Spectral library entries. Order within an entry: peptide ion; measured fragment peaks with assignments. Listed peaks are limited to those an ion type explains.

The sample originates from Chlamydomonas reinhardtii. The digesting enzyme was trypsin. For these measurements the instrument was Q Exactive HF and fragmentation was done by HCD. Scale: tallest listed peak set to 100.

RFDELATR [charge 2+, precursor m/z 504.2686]
102.055, 7 [imm(E)]; 112.087, 30 [imm(R-NH3)]; 120.081, 15 [imm(F)]; 157.109, 21 [y1-H2O]; 158.092, 36 [y1-NH3]; 175.119, 100 [y1]; 259.136, 19 [y2-NH3]; 347.210, 8 [y3]
402.177, 8 [b3-NH3]; 419.203, 40 [b3]; 460.290, 19 [y4]; 495.260, 13 [precursor-H2O^2]; 495.755, 92 [precursor-NH3^2]; 531.220, 11 [b4-NH3]; 548.244, 27 [b4]; 589.331, 38 [y5]
661.328, 17 [b5]; 704.362, 26 [y6]; 715.343, 9 [b6-NH3]; 732.366, 29 [b6]; 805.417, 10 [a7]; 833.412, 11 [b7]; 851.426, 29 [y7]
Est. probability: 99%

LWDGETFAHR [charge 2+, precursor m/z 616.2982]
110.072, 6 [imm(H)]; 120.081, 25 [imm(F)]; 158.093, 5 [y1-NH3]; 159.092, 30 [imm(W)]; 175.119, 48 [y1]; 272.175, 50 [a2]; 295.151, 4 [y2-NH3]; 300.171, 27 [b2]
312.177, 7 [y2]; 383.214, 11 [y3]; 409.199, 4 [y7^2]; 415.194, 4 [b3]; 551.239, 15 [y9-NH3^2]; 559.752, 4 [y9^2]; 631.332, 27 [y5]; 760.362, 4 [y6]
817.394, 47 [y7]; 914.405, 10 [y8-H2O]; 915.391, 9 [y8-NH3]; 932.422, 100 [y8]; 1118.494, 10 [y9]
Est. probability: 99%

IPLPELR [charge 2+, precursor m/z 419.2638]
175.119, 21 [y1]; 183.149, 100 [a2]; 211.144, 53 [b2]; 227.104, 3 [internal PE]; 257.653, 15 [y4^2]; 288.203, 18 [y2]; 324.227, 8 [b3]; 514.299, 79 [y4]
627.382, 16 [y5]; 724.437, 22 [y6]
Est. probability: 98%